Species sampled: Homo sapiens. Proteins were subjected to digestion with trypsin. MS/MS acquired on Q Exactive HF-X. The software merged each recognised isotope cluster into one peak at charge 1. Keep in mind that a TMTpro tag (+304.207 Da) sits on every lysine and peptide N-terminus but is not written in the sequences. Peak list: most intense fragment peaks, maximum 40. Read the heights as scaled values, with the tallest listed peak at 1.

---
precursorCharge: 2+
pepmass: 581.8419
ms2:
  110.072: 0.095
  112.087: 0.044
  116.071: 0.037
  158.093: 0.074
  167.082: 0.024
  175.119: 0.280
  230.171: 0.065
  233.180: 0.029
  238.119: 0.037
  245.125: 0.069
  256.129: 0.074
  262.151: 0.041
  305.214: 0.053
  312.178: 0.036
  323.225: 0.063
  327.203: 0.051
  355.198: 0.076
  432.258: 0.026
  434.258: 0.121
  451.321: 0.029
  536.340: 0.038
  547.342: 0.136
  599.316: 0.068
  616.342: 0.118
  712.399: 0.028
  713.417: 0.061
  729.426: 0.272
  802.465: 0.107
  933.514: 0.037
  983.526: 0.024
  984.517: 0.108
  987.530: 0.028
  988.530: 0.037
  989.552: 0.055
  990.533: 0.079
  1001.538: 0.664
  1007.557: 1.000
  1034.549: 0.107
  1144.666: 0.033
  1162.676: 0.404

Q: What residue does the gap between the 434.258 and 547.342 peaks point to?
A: Subtraction gives 113.084, which matches the residue mass of leucine or isoleucine (L/I) (113.084).

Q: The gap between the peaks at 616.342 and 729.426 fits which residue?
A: Difference 113.084, in line with leucine or isoleucine (L/I) (residue mass 113.084).

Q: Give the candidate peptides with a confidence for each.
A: ELPSAVSR (secure, 99%)

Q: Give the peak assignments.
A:
* 112.087 = imm. R-NH3
* 158.093 = y(1)-NH3
* 175.119 = y(1)
* 238.119 = internal PSA-H2O
* 245.125 = y(2)-NH3
* 256.129 = internal PSA
* 262.151 = y(2)
* 305.214 = cleaved tag
* 355.198 = internal PSAV
* 432.258 = y(4)
* 434.258 = b(1)
* 547.342 = b(2)
* 599.316 = y(6)-NH3
* 616.342 = y(6)
* 712.399 = y(7)-NH3
* 713.417 = b(4)-H2O
* 729.426 = y(7)
* 802.465 = b(5)
* 1162.676 = precursor

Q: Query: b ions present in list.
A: b1, b2 and b5.

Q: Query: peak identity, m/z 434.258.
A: m/z 434.258 is labelled b(1), which refers to the first residue (E), charge 1+.

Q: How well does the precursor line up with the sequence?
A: The m/z should be 581.8412 in theory, so the error is +1.2 ppm.

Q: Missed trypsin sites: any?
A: Count: 0.